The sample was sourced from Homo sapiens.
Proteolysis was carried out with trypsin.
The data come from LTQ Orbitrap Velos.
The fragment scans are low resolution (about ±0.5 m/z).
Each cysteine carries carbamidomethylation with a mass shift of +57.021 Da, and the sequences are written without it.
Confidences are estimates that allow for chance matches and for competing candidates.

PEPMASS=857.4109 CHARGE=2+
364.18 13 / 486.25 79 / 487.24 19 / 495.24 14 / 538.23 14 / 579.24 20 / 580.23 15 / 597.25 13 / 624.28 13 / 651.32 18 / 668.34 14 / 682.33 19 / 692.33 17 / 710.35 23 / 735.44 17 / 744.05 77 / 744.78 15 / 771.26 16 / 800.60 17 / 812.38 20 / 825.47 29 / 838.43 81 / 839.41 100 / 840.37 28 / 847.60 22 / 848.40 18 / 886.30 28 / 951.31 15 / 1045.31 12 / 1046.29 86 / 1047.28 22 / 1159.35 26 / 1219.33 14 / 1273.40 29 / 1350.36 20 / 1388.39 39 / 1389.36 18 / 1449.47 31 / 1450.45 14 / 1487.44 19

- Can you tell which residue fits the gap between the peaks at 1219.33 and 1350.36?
  Gap of 131.03 observed, consistent with residue mass 131.04 for methionine (M).

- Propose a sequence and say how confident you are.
  ILVDNLCDM(ox)EMVNK(+4)
ID confidence: very strong

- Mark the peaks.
  y8 1046.29
y12 2+ 744.05
y11 1388.39
b12 1449.47
y10 1273.40
y7 886.30
y9 1159.35
y8 M+1 1047.28
b11 1350.36
y12 1487.44
b6-NH3 651.32
y11 M+1 1389.36
y6 771.26
b10 1219.33
y4 495.24
b12 M+1 1450.45
b6 668.34
b5-NH3 538.23
y3 364.18
y5 624.28

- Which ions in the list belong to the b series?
  b6, b10, b11 and b12.

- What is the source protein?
  Protein phosphatase 1 regulatory subunit 12A (PPP1R12A, O14974), residues 250 to 263.

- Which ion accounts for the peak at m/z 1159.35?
  m/z 1159.35 represents y9, namely the last 9 residues (LCDMEMVNK), charge 1+.